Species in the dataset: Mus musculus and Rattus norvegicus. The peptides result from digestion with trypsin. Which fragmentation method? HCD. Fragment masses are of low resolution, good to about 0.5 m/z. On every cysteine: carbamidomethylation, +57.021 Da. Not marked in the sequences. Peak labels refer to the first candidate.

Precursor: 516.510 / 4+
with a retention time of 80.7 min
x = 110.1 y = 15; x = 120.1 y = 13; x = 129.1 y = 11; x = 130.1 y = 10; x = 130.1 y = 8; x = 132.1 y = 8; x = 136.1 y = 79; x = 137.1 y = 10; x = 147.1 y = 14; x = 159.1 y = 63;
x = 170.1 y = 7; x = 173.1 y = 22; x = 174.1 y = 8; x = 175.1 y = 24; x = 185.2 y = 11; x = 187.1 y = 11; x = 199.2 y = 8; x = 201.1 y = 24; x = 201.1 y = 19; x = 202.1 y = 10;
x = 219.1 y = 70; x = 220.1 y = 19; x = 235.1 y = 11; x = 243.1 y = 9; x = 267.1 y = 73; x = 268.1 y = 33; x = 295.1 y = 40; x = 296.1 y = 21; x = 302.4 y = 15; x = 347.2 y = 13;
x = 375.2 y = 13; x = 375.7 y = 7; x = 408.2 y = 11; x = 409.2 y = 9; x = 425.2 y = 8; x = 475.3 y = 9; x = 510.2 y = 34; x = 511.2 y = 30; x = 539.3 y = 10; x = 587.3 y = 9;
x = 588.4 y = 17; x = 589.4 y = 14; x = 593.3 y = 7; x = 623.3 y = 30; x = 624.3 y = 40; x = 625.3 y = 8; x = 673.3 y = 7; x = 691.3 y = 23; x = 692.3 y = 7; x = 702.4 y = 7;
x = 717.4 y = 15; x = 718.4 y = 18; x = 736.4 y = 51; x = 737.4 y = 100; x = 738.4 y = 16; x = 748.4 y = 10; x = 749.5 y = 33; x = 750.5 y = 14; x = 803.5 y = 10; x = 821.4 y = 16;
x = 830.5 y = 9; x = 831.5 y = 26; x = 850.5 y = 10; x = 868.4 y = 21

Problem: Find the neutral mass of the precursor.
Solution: The neutral mass is 2062.011 Da, from (m/z − 1.00728) × 4.

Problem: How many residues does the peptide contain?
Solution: Its length is 20 residues.

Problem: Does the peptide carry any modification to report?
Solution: None to report.

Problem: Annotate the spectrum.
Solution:
H immonium: 110.1
y1: 175.1
y3++: 201.1
y5++ or b7++: 295.1
y7++ or b9++: 408.2
y17+++: 593.3
y12++: 673.3
y6: 702.4
b8: 718.4

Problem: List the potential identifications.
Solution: QASGSSAEPHQAPLLSTEPR
Posterior probability: 0.99

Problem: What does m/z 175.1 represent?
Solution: Ion y1 is the peak at m/z 175.1: the last residue (R), charge 1+.

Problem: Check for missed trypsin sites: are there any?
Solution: Missed sites: 0.

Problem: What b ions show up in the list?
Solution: b8.

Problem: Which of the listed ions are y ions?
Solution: y1, y3, y6, y12 and y17.